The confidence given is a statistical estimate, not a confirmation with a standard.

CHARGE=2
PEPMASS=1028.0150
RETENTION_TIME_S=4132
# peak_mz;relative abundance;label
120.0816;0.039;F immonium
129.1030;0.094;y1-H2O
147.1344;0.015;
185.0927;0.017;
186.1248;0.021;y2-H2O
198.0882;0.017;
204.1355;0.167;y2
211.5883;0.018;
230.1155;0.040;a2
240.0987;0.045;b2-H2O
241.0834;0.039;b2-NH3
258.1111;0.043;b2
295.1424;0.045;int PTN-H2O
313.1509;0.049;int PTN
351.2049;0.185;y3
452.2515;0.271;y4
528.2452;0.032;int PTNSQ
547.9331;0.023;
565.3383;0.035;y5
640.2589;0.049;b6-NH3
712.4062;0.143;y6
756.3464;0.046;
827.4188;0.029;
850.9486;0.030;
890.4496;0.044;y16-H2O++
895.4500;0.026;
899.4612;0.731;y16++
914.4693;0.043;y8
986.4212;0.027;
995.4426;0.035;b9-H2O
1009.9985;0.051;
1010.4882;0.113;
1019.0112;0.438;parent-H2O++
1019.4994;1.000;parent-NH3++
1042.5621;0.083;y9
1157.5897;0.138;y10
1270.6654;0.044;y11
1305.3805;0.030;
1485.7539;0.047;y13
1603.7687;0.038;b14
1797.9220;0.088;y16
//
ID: QEPTNSQIDKSDFITFGK
Confidence in the match: 99%
Modified residues: none
Molecular formula: C90H139N23O32
Matched intensity: 90%

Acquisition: Derived from Homo sapiens. Digestion enzyme: trypsin. These are HCD spectra.